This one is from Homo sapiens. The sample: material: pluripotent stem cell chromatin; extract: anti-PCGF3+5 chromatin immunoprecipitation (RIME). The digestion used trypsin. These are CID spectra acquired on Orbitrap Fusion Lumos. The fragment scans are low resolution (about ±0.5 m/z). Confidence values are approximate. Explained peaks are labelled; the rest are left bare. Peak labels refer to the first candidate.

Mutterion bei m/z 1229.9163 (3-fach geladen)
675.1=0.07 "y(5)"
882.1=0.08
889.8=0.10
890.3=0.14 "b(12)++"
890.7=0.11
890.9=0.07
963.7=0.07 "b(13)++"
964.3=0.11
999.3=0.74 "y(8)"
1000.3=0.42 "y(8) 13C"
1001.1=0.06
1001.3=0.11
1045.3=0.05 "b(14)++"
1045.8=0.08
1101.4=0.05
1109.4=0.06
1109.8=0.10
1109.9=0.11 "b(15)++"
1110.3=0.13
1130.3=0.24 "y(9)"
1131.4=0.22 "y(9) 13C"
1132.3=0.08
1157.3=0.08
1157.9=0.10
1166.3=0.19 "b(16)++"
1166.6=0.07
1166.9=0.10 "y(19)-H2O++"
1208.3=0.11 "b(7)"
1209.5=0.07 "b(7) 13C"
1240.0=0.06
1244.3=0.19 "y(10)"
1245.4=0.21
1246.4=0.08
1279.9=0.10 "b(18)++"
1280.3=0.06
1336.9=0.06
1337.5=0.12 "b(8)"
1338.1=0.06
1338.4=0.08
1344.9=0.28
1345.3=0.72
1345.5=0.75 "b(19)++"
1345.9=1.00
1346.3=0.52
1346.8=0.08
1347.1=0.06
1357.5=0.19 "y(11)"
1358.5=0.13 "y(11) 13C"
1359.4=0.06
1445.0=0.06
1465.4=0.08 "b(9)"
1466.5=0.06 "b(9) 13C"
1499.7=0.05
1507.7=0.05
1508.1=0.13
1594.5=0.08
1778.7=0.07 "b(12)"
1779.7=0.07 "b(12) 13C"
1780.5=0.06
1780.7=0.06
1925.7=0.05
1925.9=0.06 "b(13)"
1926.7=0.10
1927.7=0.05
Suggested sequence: (tmtpro)-ADNNFNK(succ)EQQNAFYEILNMPNLNEEQR
Assignment confidence: 0.40